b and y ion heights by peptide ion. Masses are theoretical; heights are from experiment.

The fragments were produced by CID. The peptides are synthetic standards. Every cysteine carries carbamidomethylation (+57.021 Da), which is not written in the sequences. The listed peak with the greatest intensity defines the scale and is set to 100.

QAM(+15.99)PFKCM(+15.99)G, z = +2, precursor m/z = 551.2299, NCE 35
[200.103 7] [b_2]
[223.075 5] [y_2]
[329.638 3] [y_5(2+)]
[347.138 15] [b_3]
[378.164 10] [y_6(2+)]
[383.105 17] [y_3]
[444.191 2] [b_4]
[451.682 25] [y_7(2+)]
[487.201 4] [y_8(2+)]
[511.200 83] [y_4]
[513.714 33] [b_8(2+)]
[591.260 3] [b_5]
[658.269 3] [y_5]
[719.354 3] [b_6]
[755.321 100] [y_6]
[879.385 2] [b_7]
[902.357 10] [y_7]
[973.394 1] [y_8]

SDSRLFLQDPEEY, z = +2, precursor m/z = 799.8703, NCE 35
[311.124 2] [y_2]
[446.199 3] [b_4]
[537.219 29] [y_4]
[559.283 8] [b_5]
[580.291 2] [b_10(2+)]
[644.812 5] [b_11(2+)]
[652.246 43] [y_5]
[698.841 3] [y_11(2+)]
[706.352 21] [b_6]
[709.333 100] [b_12(2+)]
[756.354 2] [y_12(2+)]
[780.305 12] [y_6]
[819.436 22] [b_7]
[893.389 15] [y_7]
[947.495 58] [b_8]
[1040.457 5] [y_8]
[1062.521 49] [b_9]
[1153.541 2] [y_9]
[1159.574 1] [b_10]
[1288.617 8] [b_11]
[1417.659 1] [b_12]

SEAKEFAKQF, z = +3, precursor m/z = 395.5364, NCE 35
[166.086 3] [y_1]
[211.624 1] [y_3(2+)]
[217.082 15] [b_2]
[320.676 2] [y_5(2+)]
[346.666 7] [b_6(2+)]
[382.185 1] [b_7(2+)]
[422.240 3] [y_3]
[449.245 2] [y_7(2+)]
[484.764 100] [y_8(2+)]
[493.277 4] [y_4]
[510.261 5] [b_9(2+)]
[549.285 4] [y_9(2+)]

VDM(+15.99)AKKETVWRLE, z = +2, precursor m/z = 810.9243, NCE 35
[362.138 5] [b_3]
[417.246 9] [y_3]
[433.175 5] [b_4]
[509.766 1] [b_9(2+)]
[530.793 2] [y_8(2+)]
[561.270 3] [b_5]
[594.840 8] [y_9(2+)]
[602.805 2] [b_10(2+)]
[603.325 22] [y_4]
[630.359 9] [y_10(2+)]
[680.856 37] [b_11(2+)]
[689.365 9] [b_6]
[702.393 14] [y_5]
[703.877 92] [y_11(2+)]
[737.398 100] [b_12(2+)]
[761.390 11] [y_12(2+)]
[803.441 12] [y_6]
[818.408 1] [b_7]
[919.455 3] [b_8]
[932.484 45] [y_7]
[1018.524 8] [b_9]
[1060.579 54] [y_8]
[1188.674 10] [y_9]
[1204.603 4] [b_10]
[1259.711 6] [y_10]

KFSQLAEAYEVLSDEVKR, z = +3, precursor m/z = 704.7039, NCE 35
[246.134 2] [b_4(2+)]
[266.166 2] [y_4(2+)]
[276.171 3] [b_2]
[302.676 1] [b_5(2+)]
[303.214 4] [y_2]
[323.680 2] [y_5(2+)]
[338.195 4] [b_6(2+)]
[363.203 3] [b_3]
[367.196 7] [y_6(2+)]
[402.282 8] [y_3]
[423.738 5] [y_7(2+)]
[438.235 3] [b_8(2+)]
[473.272 9] [y_8(2+)]
[491.261 3] [b_4]
[519.766 5] [b_9(2+)]
[531.325 16] [y_4]
[537.793 6] [y_9(2+)]
[584.288 10] [b_10(2+)]
[604.345 14] [b_5]
[619.325 13] [y_10(2+)]
[633.822 19] [b_11(2+)]
[646.352 28] [y_5]
[654.843 14] [y_11(2+)]
[675.382 21] [b_6]
[690.364 21] [b_12(2+)]
[719.365 6] [y_12(2+)]
[733.384 59] [y_6]
[754.883 29] [y_13(2+)]
[791.393 10] [b_14(2+)]
[804.425 16] [b_7]
[811.425 25] [y_14(2+)]
[846.468 44] [y_7]
[855.915 12] [b_15(2+)]
[875.462 24] [b_8]
[905.449 7] [b_16(2+)]
[918.971 70] [y_16(2+)]
[945.536 20] [y_8]
[969.496 6] [b_17(2+)]
[992.505 100] [y_17(2+)]
[1038.526 7] [b_9]
[1074.579 8] [y_9]
[1167.568 14] [b_10]
[1237.642 4] [y_10]
[1266.636 6] [b_11]
[1308.679 2] [y_11]
[1437.722 1] [y_12]

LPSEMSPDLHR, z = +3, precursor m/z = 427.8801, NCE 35
[175.119 9] [y_1]
[211.144 13] [b_2]
[213.135 30] [y_3(2+)]
[312.178 13] [y_2]
[319.174 39] [y_5(2+)]
[362.690 9] [y_6(2+)]
[492.732 22] [y_8(2+)]
[536.248 100] [y_9(2+)]
[540.289 9] [y_4]
[558.259 4] [b_5]
[584.774 70] [y_10(2+)]
[637.342 17] [y_5]
[645.291 9] [b_6]
[724.374 9] [y_6]
[857.371 13] [b_8]

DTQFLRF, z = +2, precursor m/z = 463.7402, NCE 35
[166.086 30] [y_1]
[217.082 16] [b_2]
[322.187 51] [y_2]
[345.140 11] [b_3]
[355.703 50] [y_5(2+)]
[381.201 38] [b_6(2+)]
[406.227 10] [y_6(2+)]
[435.271 48] [y_3]
[492.209 21] [b_4]
[582.340 100] [y_4]
[605.293 22] [b_5]
[710.398 45] [y_5]
[761.394 60] [b_6]

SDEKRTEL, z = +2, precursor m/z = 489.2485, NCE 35
[203.066 9] [b_2]
[230.606 2] [b_4(2+)]
[323.698 5] [y_5(2+)]
[332.109 10] [b_3]
[359.180 2] [b_6(2+)]
[362.192 1] [y_3]
[388.219 100] [y_6(2+)]
[423.701 28] [b_7(2+)]
[445.733 12] [y_7(2+)]
[518.293 11] [y_4]
[616.305 3] [b_5]
[646.388 17] [y_5]
[717.353 1] [b_6]
[775.431 7] [y_6]
[846.395 2] [b_7]

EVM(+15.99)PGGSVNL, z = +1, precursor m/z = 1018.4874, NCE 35
[376.154 1] [b_3]
[530.228 3] [b_5]
[546.288 1] [y_6]
[587.249 3] [b_6]
[643.341 100] [y_7]
[674.281 4] [b_7]
[773.350 22] [b_8]
[790.376 23] [y_8]
[887.393 14] [b_9]

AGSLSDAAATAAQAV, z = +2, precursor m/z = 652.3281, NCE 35
[317.182 11] [y_3]
[388.219 17] [y_4]
[416.214 6] [b_5]
[459.256 51] [y_5]
[531.241 9] [b_6]
[560.304 97] [y_6]
[602.278 40] [b_7]
[631.341 100] [y_7]
[673.315 51] [b_8]
[702.378 29] [y_8]
[744.352 94] [b_9]
[773.415 9] [y_9]
[845.400 77] [b_10]
[888.442 9] [y_10]
[916.437 31] [b_11]
[975.474 9] [y_11]
[987.474 34] [b_12]
[1088.558 6] [y_12]
[1115.533 43] [b_13]
[1186.570 11] [b_14]

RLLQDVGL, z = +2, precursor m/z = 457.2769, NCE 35
[132.102 3] [y_1]
[189.123 44] [y_2]
[270.192 2] [b_2]
[288.192 4] [y_3]
[363.219 10] [b_6(2+)]
[383.277 8] [b_3]
[391.730 18] [b_7(2+)]
[403.219 7] [y_4]
[511.335 11] [b_4]
[531.277 5] [y_5]
[626.362 11] [b_5]
[644.361 2] [y_6]
[725.430 100] [b_6]
[782.452 31] [b_7]

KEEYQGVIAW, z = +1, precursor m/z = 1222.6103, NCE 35
[387.187 1] [b_3]
[550.251 4] [b_4]
[673.367 4] [y_6]
[678.309 10] [b_5]
[735.331 4] [b_6]
[834.399 47] [b_7]
[836.430 3] [y_7]
[947.483 87] [b_8]
[965.473 2] [y_8]
[1018.520 100] [b_9]